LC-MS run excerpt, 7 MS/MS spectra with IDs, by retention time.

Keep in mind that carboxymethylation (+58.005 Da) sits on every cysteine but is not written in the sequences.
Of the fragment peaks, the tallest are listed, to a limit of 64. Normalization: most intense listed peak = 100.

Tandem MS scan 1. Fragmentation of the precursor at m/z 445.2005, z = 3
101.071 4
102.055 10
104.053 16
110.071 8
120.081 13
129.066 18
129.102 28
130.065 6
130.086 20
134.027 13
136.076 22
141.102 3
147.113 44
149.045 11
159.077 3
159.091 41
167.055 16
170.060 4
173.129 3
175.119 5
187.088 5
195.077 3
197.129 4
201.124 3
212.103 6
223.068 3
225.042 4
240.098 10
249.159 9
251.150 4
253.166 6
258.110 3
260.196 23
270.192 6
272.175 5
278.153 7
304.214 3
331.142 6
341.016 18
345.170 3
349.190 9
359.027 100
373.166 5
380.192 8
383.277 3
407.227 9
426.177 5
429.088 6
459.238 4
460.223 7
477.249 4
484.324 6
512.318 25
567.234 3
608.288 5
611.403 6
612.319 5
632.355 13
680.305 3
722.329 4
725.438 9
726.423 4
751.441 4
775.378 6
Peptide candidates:
1. LHEICCSWVK | highly likely, 90%
Precursor mass error: -3.4 ppm
Peaks accounted for:
101.071 4 n/a
102.055 10 immonium E
104.053 16 n/a
110.071 8 immonium H
120.081 13 n/a
129.066 18 n/a
129.102 28 y(1)-H2O
130.065 6 n/a
130.086 20 y(1)-NH3
134.027 13 n/a
136.076 22 n/a
141.102 3 n/a
147.113 44 y(1)
149.045 11 n/a
159.077 3 n/a
159.091 41 immonium W
167.055 16 n/a
170.060 4 n/a
173.129 3 n/a
175.119 5 n/a
187.088 5 n/a
195.077 3 n/a
197.129 4 n/a
201.124 3 n/a
212.103 6 n/a
223.068 3 n/a
225.042 4 n/a
240.098 10 n/a
249.159 9 n/a
251.150 4 b(2)
253.166 6 n/a
258.110 3 n/a
260.196 23 n/a
270.192 6 n/a
272.175 5 n/a
278.153 7 n/a
304.214 3 n/a
331.142 6 n/a
341.016 18 n/a
345.170 3 n/a
349.190 9 n/a
359.027 100 n/a
373.166 5 n/a
380.192 8 b(3)
383.277 3 n/a
407.227 9 n/a
426.177 5 n/a
429.088 6 n/a
459.238 4 n/a
460.223 7 n/a
477.249 4 n/a
484.324 6 n/a
512.318 25 n/a
567.234 3 n/a
608.288 5 n/a
611.403 6 n/a
612.319 5 n/a
632.355 13 n/a
680.305 3 y(5)
722.329 4 n/a
725.438 9 n/a
726.423 4 n/a
751.441 4 n/a
775.378 6 n/a

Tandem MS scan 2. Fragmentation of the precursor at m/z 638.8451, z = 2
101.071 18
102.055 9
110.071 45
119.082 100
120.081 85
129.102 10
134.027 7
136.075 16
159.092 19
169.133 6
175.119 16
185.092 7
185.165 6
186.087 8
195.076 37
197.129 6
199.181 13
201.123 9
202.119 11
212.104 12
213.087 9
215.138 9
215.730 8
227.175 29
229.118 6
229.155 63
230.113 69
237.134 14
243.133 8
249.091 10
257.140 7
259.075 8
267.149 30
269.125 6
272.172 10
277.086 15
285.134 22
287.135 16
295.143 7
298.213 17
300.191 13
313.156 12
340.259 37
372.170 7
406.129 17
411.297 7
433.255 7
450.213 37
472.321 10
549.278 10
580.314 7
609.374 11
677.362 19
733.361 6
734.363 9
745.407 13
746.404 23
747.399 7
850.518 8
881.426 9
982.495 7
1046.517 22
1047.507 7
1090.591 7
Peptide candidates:
1. WGQTLQFQLR | highly likely, 90%
Precursor mass error: +2.5 ppm
Taxon: Callithrix jacchus
Peaks accounted for:
101.071 18 immonium Q
102.055 9 n/a
110.071 45 n/a
119.082 100 n/a
120.081 85 immonium F
129.102 10 n/a
134.027 7 n/a
136.075 16 n/a
159.092 19 immonium W
169.133 6 n/a
175.119 16 y(1)
185.092 7 n/a
185.165 6 n/a
186.087 8 n/a
195.076 37 n/a
197.129 6 n/a
199.181 13 n/a
201.123 9 n/a
202.119 11 n/a
212.104 12 n/a
213.087 9 n/a
215.138 9 n/a
215.730 8 n/a
227.175 29 n/a
229.118 6 n/a
229.155 63 n/a
230.113 69 n/a
237.134 14 n/a
243.133 8 n/a
249.091 10 n/a
257.140 7 n/a
259.075 8 n/a
267.149 30 n/a
269.125 6 n/a
272.172 10 n/a
277.086 15 n/a
285.134 22 n/a
287.135 16 n/a
295.143 7 n/a
298.213 17 n/a
300.191 13 n/a
313.156 12 n/a
340.259 37 n/a
372.170 7 b(3)
406.129 17 n/a
411.297 7 n/a
433.255 7 n/a
450.213 37 n/a
472.321 10 n/a
549.278 10 n/a
580.314 7 n/a
609.374 11 n/a
677.362 19 n/a
733.361 6 n/a
734.363 9 n/a
745.407 13 n/a
746.404 23 n/a
747.399 7 n/a
850.518 8 n/a
881.426 9 n/a
982.495 7 n/a
1046.517 22 n/a
1047.507 7 n/a
1090.591 7 y(9)

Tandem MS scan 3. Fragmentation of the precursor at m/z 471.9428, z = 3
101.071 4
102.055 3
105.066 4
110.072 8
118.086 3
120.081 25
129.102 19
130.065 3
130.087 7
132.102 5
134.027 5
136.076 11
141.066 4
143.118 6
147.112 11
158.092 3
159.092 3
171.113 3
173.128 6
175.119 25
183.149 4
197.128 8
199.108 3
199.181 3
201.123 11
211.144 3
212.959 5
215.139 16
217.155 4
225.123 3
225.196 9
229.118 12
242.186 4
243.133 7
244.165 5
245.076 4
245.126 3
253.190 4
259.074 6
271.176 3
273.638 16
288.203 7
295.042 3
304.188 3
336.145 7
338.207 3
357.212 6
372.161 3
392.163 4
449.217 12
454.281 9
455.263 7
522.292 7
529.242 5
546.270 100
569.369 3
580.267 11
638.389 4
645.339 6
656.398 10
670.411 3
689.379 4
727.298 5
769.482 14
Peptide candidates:
1. LKDIVSLVPCLR | almost certain, 99%
Precursor mass error: +0.3 ppm
Taxon: Callithrix jacchus
Peaks accounted for:
101.071 4 n/a
102.055 3 n/a
105.066 4 n/a
110.072 8 n/a
118.086 3 n/a
120.081 25 n/a
129.102 19 n/a
130.065 3 n/a
130.087 7 n/a
132.102 5 n/a
134.027 5 n/a
136.076 11 n/a
141.066 4 n/a
143.118 6 n/a
147.112 11 n/a
158.092 3 y(1)-NH3
159.092 3 n/a
171.113 3 n/a
173.128 6 int(SL-CO)
175.119 25 y(1)
183.149 4 n/a
197.128 8 int(VP)
199.108 3 n/a
199.181 3 n/a
201.123 11 int(SL)
211.144 3 n/a
212.959 5 n/a
215.139 16 n/a
217.155 4 n/a
225.123 3 n/a
225.196 9 n/a
229.118 12 int(DI)
242.186 4 b(2)
243.133 7 n/a
244.165 5 n/a
245.076 4 n/a
245.126 3 n/a
253.190 4 n/a
259.074 6 int(PC)
271.176 3 y(2)-NH3
273.638 16 y(4)^2
288.203 7 y(2)
295.042 3 n/a
304.188 3 n/a
336.145 7 n/a
338.207 3 n/a
357.212 6 b(3)
372.161 3 int(PCL)
392.163 4 n/a
449.217 12 y(3)
454.281 9 n/a
455.263 7 n/a
522.292 7 n/a
529.242 5 y(4)-NH3
546.270 100 y(4)
569.369 3 b(5)
580.267 11 n/a
638.389 4 b(6)-H2O
645.339 6 y(5)
656.398 10 b(6)
670.411 3 n/a
689.379 4 n/a
727.298 5 n/a
769.482 14 b(7)

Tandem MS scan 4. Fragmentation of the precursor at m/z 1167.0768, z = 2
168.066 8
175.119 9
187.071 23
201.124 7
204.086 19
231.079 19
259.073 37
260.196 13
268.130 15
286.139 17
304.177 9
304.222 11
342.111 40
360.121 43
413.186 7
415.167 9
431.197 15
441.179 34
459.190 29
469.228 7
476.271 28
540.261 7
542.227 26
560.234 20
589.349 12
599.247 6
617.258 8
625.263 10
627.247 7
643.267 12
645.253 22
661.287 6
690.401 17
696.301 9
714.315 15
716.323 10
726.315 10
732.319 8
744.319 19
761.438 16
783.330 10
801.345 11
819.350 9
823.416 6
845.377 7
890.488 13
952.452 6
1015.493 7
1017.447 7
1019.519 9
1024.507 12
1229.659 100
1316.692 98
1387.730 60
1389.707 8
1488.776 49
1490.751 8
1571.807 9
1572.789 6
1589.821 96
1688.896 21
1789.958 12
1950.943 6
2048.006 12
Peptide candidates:
1. GEVPCTVTTASPLEEATLSELK | almost certain, 99%
Precursor mass error: +1.5 ppm
Taxon: Callithrix jacchus
Peaks accounted for:
168.066 8 n/a
175.119 9 n/a
187.071 23 b(2)
201.124 7 int(TV)
204.086 19 n/a
231.079 19 int(PC-CO)
259.073 37 int(PC)
260.196 13 y(2)
268.130 15 b(3)-H2O
286.139 17 b(3)
304.177 9 n/a
304.222 11 n/a
342.111 40 int(PCT-H2O)
360.121 43 int(PCT)
413.186 7 n/a
415.167 9 n/a
431.197 15 n/a
441.179 34 n/a
459.190 29 int(VPCT)
469.228 7 int(PLEE)
476.271 28 y(4)
540.261 7 n/a
542.227 26 n/a
560.234 20 int(PCTVT)
589.349 12 y(5)
599.247 6 n/a
617.258 8 a(6)
625.263 10 n/a
627.247 7 b(6)-H2O
643.267 12 n/a
645.253 22 b(6)
661.287 6 int(PCTVTT)
690.401 17 y(6)
696.301 9 n/a
714.315 15 n/a
716.323 10 a(7)
726.315 10 b(7)-H2O
732.319 8 n/a
744.319 19 b(7)
761.438 16 y(7)
783.330 10 n/a
801.345 11 n/a
819.350 9 n/a
823.416 6 n/a
845.377 7 b(8)
890.488 13 y(8)
952.452 6 n/a
1015.493 7 y(19)-H2O^2
1017.447 7 b(10)
1019.519 9 y(9)
1024.507 12 y(19)^2
1229.659 100 y(11)
1316.692 98 y(12)
1387.730 60 y(13)
1389.707 8 n/a
1488.776 49 y(14)
1490.751 8 n/a
1571.807 9 y(15)-H2O
1572.789 6 y(15)-NH3
1589.821 96 y(15)
1688.896 21 y(16)
1789.958 12 n/a
1950.943 6 y(18)
2048.006 12 y(19)

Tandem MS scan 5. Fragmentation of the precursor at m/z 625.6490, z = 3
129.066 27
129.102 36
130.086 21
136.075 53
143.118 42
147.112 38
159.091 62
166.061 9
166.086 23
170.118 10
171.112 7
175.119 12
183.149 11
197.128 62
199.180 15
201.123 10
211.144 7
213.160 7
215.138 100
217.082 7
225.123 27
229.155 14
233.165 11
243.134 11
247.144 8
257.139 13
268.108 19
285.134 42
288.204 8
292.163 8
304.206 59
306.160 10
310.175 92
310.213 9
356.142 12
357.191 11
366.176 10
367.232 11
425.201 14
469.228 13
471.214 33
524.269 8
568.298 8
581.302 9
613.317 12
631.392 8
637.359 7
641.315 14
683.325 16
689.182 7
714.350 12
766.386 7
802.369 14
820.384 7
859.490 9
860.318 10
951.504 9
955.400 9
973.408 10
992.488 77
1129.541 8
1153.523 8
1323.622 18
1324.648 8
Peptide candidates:
1. EIGLWFHPEELVDYK | almost certain, 99%
Precursor mass error: +0.1 ppm
Taxon: Callithrix jacchus
Peaks accounted for:
129.066 27 n/a
129.102 36 y(1)-H2O
130.086 21 y(1)-NH3
136.075 53 immonium Y
143.118 42 int(IG-CO)
147.112 38 y(1)
159.091 62 immonium W
166.061 9 n/a
166.086 23 n/a
170.118 10 n/a
171.112 7 int(IG)
175.119 12 n/a
183.149 11 n/a
197.128 62 n/a
199.180 15 n/a
201.123 10 n/a
211.144 7 n/a
213.160 7 int(LV)
215.138 100 a(2)
217.082 7 n/a
225.123 27 b(2)-H2O
229.155 14 n/a
233.165 11 n/a
243.134 11 b(2)
247.144 8 n/a
257.139 13 int(FH-CO)
268.108 19 n/a
285.134 42 int(FH)
288.204 8 n/a
292.163 8 y(2)-H2O
304.206 59 n/a
306.160 10 n/a
310.175 92 y(2)
310.213 9 n/a
356.142 12 int(PEE)
357.191 11 int(GLW)
366.176 10 n/a
367.232 11 n/a
425.201 14 y(3)
469.228 13 int(PEEL)
471.214 33 int(WFH)
524.269 8 y(4)
568.298 8 int(PEELV)
581.302 9 b(5)-H2O
613.317 12 n/a
631.392 8 n/a
637.359 7 y(5)
641.315 14 n/a
683.325 16 int(PEELVD)
689.182 7 n/a
714.350 12 n/a
766.386 7 y(6)
802.369 14 n/a
820.384 7 n/a
859.490 9 n/a
860.318 10 n/a
951.504 9 n/a
955.400 9 n/a
973.408 10 n/a
992.488 77 y(8)
1129.541 8 y(9)
1153.523 8 n/a
1323.622 18 n/a
1324.648 8 n/a

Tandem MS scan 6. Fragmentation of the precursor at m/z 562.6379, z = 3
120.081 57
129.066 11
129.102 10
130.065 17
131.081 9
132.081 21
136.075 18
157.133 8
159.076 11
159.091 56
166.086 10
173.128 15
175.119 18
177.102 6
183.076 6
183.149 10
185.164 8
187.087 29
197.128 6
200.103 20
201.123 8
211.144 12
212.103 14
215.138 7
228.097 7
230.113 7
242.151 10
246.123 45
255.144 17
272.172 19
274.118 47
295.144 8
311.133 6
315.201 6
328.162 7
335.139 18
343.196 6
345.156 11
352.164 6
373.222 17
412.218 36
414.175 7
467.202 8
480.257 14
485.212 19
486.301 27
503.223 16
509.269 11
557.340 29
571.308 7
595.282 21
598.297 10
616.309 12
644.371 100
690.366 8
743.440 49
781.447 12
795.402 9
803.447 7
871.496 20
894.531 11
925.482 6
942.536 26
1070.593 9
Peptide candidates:
1. SWASAIQAQVSALTPR | almost certain, 99%
Precursor mass error: +1.3 ppm
Taxon: Callithrix jacchus
Peaks accounted for:
120.081 57 n/a
129.066 11 n/a
129.102 10 n/a
130.065 17 n/a
131.081 9 int(AS-CO)
132.081 21 n/a
136.075 18 n/a
157.133 8 n/a
159.076 11 int(AS)
159.091 56 immonium W
166.086 10 n/a
173.128 15 n/a
175.119 18 y(1)
177.102 6 n/a
183.076 6 n/a
183.149 10 n/a
185.164 8 n/a
187.087 29 n/a
197.128 6 int(LT-H2O)
200.103 20 int(QA)
201.123 8 n/a
211.144 12 n/a
212.103 14 int(ASA-H2O)
215.138 7 int(LT)
228.097 7 n/a
230.113 7 int(ASA)
242.151 10 int(IQ)
246.123 45 a(2)
255.144 17 y(2)-NH3
272.172 19 y(2)
274.118 47 b(2)
295.144 8 n/a
311.133 6 n/a
315.201 6 n/a
328.162 7 int(QAQ)
335.139 18 n/a
343.196 6 int(ASAI)
345.156 11 b(3)
352.164 6 n/a
373.222 17 y(3)
412.218 36 n/a
414.175 7 b(4)-H2O
467.202 8 n/a
480.257 14 n/a
485.212 19 b(5)-H2O
486.301 27 y(4)
503.223 16 b(5)
509.269 11 n/a
557.340 29 y(5)
571.308 7 n/a
595.282 21 n/a
598.297 10 b(6)-H2O
616.309 12 b(6)
644.371 100 y(6)
690.366 8 n/a
743.440 49 y(7)
781.447 12 n/a
795.402 9 n/a
803.447 7 n/a
871.496 20 y(8)
894.531 11 n/a
925.482 6 n/a
942.536 26 y(9)
1070.593 9 y(10)

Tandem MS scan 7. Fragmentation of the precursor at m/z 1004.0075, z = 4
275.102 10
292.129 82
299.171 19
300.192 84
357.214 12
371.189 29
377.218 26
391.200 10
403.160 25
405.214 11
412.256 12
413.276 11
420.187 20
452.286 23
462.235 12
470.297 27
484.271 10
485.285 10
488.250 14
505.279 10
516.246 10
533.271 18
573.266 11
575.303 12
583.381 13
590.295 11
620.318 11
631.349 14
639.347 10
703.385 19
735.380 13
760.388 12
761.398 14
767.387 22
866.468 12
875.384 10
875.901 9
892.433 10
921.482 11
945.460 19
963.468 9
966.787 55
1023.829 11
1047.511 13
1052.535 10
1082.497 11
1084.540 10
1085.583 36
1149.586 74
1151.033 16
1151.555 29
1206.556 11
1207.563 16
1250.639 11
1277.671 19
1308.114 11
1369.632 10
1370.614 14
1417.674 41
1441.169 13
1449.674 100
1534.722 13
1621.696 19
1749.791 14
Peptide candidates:
1. SLVIGLQYAGIPSVNSLHSVYNFCDKPWVFAQM[Oxidation]VR | highly likely, 90%
Precursor mass error: -0.2 ppm
Peaks accounted for:
275.102 10 n/a
292.129 82 int(QY)
299.171 19 int(GLQ)
300.192 84 b(3)
357.214 12 n/a
371.189 29 n/a
377.218 26 n/a
391.200 10 n/a
403.160 25 n/a
405.214 11 int(LQY)
412.256 12 int(IGLQ)
413.276 11 b(4)
420.187 20 int(QYAG)
452.286 23 b(5)-H2O
462.235 12 int(GLQY)
470.297 27 b(5)
484.271 10 n/a
485.285 10 y(4)-CH4SO
488.250 14 n/a
505.279 10 n/a
516.246 10 n/a
533.271 18 n/a
573.266 11 n/a
575.303 12 y(9)^2
583.381 13 b(6)
590.295 11 n/a
620.318 11 y(5)
631.349 14 n/a
639.347 10 y(10)^2
703.385 19 y(6)-CH4SO
735.380 13 n/a
760.388 12 n/a
761.398 14 n/a
767.387 22 y(6)
866.468 12 n/a
875.384 10 n/a
875.901 9 n/a
892.433 10 n/a
921.482 11 n/a
945.460 19 n/a
963.468 9 n/a
966.787 55 y(24)^3
1023.829 11 n/a
1047.511 13 n/a
1052.535 10 y(8)
1082.497 11 y(17)^2
1084.540 10 n/a
1085.583 36 y(9)-CH4SO
1149.586 74 y(9)
1151.033 16 y(18)^2
1151.555 29 n/a
1206.556 11 n/a
1207.563 16 y(19)^2
1250.639 11 n/a
1277.671 19 y(10)
1308.114 11 y(21)^2
1369.632 10 n/a
1370.614 14 n/a
1417.674 41 n/a
1441.169 13 y(24)-NH3^2
1449.674 100 y(24)^2
1534.722 13 n/a
1621.696 19 n/a
1749.791 14 n/a

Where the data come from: The study covers Callithrix jacchus and Mus musculus. Recorded for this sample: health: normal; time: adult; extract: postsynaptic density fraction. Protease for the digest: trypsin. Spectra from Q Exactive HF-X, fragmentation method HCD.